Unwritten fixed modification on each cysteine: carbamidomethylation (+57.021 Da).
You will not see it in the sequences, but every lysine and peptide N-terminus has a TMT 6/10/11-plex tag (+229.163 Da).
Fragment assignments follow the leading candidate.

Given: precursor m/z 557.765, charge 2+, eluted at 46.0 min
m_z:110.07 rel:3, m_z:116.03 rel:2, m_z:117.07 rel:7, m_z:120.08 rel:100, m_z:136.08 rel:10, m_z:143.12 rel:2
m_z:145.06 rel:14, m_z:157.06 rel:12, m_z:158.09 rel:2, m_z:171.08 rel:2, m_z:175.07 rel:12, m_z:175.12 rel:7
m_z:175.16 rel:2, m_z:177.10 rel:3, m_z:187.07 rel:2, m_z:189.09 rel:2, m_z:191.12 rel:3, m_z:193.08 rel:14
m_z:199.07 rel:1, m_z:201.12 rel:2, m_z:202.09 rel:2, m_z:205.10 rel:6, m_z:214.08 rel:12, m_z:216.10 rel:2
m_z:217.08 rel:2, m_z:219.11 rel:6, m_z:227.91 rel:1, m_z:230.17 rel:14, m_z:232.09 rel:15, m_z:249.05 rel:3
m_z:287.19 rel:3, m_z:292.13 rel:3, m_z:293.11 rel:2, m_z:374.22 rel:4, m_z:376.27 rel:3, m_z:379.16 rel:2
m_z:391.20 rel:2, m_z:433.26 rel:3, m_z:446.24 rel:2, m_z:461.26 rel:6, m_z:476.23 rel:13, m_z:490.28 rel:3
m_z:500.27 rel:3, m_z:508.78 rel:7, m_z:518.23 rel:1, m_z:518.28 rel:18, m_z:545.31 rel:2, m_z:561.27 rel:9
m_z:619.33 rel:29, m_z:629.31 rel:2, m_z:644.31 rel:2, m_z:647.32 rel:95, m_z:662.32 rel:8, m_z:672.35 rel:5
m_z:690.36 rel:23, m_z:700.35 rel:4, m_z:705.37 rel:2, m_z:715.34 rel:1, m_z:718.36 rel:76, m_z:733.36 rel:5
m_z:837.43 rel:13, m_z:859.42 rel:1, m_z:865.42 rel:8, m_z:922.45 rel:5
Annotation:
- 117.07: internal SG-CO
- 120.08: F immonium
- 145.06: internal SG
- 175.07: y2-H2O
- 177.10: internal FG-CO
- 187.07: internal GE
- 191.12: internal AF-CO
- 193.08: y2
- 205.10: internal FG
- 219.11: internal AF
- 230.17: intact tag
- 232.09: y3-H2O
- 287.19: b1
- 292.13: internal FGS
- 374.22: b2
- 379.16: y4-H2O
- 433.26: a3
- 461.26: b3
- 490.28: a4
- 500.27: b4-H2O
- 518.28: b4
- 619.33: a5
- 629.31: b5-H2O
- 647.32: b5
- 690.36: a6
- 700.35: b6-H2O
- 718.36: b6
- 837.43: a7
- 865.42: b7
- 922.45: b8
Assignment: GSSGEAFGSS
Confidence: 99%
Modified residues: only the fixed ones; Elemental formula: C43[13C]4H72N11[15N]O19; Cleavages seen: 8 of 9; Organism: Homo sapiens; Precursor neutral mass: 1113.515 Da; Specificity: one end was not made by the enzyme

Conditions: The sample originates from Homo sapiens. The study asks how N-glycosylation and ER quality control factors limit plasma membrane trafficking of PMP22 and its Charcot-Marie-Tooth disease variants. Myc-tagged wild type, glycosylation-deficient N41Q and unstable L16P PMP22 were expressed in HEK293 cells and co-immunoprecipitated with anti-myc beads; interacting proteins were quantified by TMT 6-plex against mock (untagged) controls. Experimental condition: strain: HEK293; material: cell lysate; treatment: anti-myc co-immunoprecipitation (PMP22 bait); extract: anti-myc immunoprecipitate; method: TMT 6-plex, MudPIT LC-MS/MS. Cleaved with trypsin. Fragmentation type: HCD.